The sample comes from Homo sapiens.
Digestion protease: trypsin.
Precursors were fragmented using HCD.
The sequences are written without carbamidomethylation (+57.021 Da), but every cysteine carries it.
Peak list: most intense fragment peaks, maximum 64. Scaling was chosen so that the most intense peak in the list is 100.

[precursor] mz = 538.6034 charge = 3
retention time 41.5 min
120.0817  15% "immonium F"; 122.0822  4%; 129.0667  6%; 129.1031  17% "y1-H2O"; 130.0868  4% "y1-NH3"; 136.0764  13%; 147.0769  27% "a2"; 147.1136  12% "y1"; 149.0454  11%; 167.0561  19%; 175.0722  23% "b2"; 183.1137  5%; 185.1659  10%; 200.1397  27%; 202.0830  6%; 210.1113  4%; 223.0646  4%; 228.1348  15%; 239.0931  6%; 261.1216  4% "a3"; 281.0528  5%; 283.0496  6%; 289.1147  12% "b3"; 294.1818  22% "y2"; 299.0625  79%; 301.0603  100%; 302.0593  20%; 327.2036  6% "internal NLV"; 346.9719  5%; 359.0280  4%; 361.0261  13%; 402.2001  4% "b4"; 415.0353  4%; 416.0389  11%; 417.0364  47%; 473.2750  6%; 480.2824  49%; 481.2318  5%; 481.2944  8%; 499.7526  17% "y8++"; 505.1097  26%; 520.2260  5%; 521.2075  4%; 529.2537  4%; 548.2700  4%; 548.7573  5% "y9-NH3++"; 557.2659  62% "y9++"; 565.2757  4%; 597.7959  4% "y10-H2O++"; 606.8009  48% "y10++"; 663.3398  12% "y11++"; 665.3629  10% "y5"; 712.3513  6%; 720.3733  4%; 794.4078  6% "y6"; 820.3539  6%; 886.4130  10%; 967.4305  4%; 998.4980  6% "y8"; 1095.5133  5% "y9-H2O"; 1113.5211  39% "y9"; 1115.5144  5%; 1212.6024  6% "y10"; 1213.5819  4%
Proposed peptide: SSNLVDGFENKEFK - 0.99
Modified residues: none
Precursor mass error: +9.3 ppm
Protein match: Protein FAM200C (FAM200C, Q8IZ13)
Residues the ladder does not order: G7-F8, N10-E12